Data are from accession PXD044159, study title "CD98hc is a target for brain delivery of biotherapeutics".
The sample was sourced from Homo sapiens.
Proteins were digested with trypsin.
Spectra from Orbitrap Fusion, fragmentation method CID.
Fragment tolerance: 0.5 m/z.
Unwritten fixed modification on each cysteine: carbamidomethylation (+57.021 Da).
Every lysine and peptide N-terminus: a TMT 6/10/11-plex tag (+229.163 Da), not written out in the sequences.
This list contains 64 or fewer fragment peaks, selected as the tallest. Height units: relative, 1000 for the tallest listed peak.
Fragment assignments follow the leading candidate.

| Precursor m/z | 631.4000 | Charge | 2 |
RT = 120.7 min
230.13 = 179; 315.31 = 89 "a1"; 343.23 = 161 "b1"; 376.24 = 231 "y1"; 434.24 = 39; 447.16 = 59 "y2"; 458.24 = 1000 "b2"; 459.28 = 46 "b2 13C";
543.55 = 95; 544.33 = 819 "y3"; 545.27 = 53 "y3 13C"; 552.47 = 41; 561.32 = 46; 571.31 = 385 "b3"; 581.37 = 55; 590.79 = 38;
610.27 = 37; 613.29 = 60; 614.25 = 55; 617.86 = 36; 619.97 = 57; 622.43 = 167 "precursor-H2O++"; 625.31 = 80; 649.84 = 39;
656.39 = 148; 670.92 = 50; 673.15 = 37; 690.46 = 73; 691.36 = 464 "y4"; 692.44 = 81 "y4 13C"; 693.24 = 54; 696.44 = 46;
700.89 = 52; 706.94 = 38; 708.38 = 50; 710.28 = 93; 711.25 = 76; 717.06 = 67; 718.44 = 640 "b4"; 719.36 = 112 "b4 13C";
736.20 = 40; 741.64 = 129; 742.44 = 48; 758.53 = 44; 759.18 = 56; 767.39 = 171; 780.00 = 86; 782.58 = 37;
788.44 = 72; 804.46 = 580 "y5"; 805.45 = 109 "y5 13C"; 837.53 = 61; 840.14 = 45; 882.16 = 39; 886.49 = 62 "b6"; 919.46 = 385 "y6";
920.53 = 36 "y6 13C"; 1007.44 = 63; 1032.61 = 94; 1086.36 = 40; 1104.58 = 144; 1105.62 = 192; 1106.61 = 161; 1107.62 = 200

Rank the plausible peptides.
1) IDIFPAK | 0.99

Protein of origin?
1-phosphatidylinositol 4,5-bisphosphate phosphodiesterase gamma-1 (PLCG1, P19174), residues 1209 to 1215.

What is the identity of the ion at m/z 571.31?
Ion b3 is the peak at m/z 571.31: the first 3 residues (IDI), charge 1+.